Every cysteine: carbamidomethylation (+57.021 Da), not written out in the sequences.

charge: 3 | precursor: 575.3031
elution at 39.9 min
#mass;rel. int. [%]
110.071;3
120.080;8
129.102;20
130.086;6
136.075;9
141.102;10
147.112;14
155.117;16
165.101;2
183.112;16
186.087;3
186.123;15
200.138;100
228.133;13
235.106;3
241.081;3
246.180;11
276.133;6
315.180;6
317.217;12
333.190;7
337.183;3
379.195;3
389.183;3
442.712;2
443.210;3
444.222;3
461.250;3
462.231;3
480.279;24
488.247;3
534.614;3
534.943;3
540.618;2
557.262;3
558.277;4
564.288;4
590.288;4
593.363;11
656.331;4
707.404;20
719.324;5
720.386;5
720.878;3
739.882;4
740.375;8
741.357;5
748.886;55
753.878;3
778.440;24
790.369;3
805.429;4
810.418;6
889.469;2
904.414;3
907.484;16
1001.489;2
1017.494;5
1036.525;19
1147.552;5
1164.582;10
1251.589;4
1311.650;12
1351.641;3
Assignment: NIGKFQEEANIYAVK
Probability: 0.99
Molecular formula: C78H122N20O24; Bonds covered: 13 of 14; Source protein: Pre-B-cell leukemia transcription factor 2 (PBX2, P40425); Taxon: Homo sapiens; Residues whose order the peaks leave open: G3-K4
Ions assigned:
* 147.112 = y1
* 246.180 = y2
* 317.217 = y3
* 480.279 = y4
* 593.363 = y5
* 707.404 = y6
* 778.440 = y7
* 907.484 = y8
* 1036.525 = y9
* 1164.582 = y10
* 1311.650 = y11
* 656.331 = y11^2
* 748.886 = y13^2
* 805.429 = y14^2
* 228.133 = b2
* 1017.494 = b9
* 129.102 = y1-H2O
* 130.086 = y1-NH3
* 889.469 = y8-H2O
* 1147.552 = y10-NH3
* 739.882 = y13-H2O^2
* 740.375 = y13-NH3^2
* 557.262 = b10-H2O^2
* 200.138 = a2
* 186.087 = int(AN)
* 186.123 = int(GK)
* 235.106 = int(YA)
* 276.133 = int(FQ)
* 333.190 = int(GKF)
* 461.250 = int(GKFQ)
* 462.231 = int(ANIY)
* 120.080 = immonium F
* 136.075 = immonium Y

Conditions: Species of origin: Homo sapiens. The proteins were cleaved with trypsin. The experiment used HCD for fragmentation.